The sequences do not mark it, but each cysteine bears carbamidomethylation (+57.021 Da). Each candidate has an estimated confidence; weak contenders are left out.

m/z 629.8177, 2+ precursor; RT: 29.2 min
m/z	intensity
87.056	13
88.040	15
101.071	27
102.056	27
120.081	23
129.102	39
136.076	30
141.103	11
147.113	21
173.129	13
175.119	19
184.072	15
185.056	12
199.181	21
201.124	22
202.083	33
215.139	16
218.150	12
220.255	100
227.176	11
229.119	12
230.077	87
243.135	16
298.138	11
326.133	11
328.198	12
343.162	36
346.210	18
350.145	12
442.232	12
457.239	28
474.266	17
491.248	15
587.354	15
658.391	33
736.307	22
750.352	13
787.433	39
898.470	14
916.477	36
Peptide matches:
* NDLEEALQQAK | 99%
Mods: none | Chemical formula: C52H87N15O21 | Calculated monoisotopic mass: 1257.6201 Da | Error: +0.6 ppm | Intensity explained: 65% | Protein: Keratin, type II cytoskeletal 2 epidermal (KRT2, P35908) | Organism: Homo sapiens | Specificity: one end was not made by the enzyme | Residues whose order the peaks leave open: N1-D2
Fragment ions:
147.113 → y1
218.150 → y2
346.210 → y3
474.266 → y4
587.354 → y5
658.391 → y6
787.433 → y7
916.477 → y8
230.077 → b2
343.162 → b3
129.102 → y1-H2O
201.124 → y2-NH3
328.198 → y3-H2O
457.239 → y4-NH3
898.470 → y8-H2O
326.133 → b3-NH3
87.056 → a1
202.083 → a2
215.139 → internal LE-CO
229.119 → internal DL
243.135 → internal LE
442.232 → internal EALQ
88.040 → immonium D
101.071 → immonium Q
102.056 → immonium E

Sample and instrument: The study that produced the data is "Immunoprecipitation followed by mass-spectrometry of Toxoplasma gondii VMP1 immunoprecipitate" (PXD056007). Sample from Toxoplasma gondii RH. Experimental condition: strain: RH TIR1; material: tachyzoites grown in human foreskin fibroblasts; genotype: parental (RHTIR1); treatment: no auxin (IAA); time: 48 h post-infection; extract: anti-HA immunoprecipitate. Cleavage enzyme: trypsin. Which instrument and fragmentation? Q Exactive HF and HCD.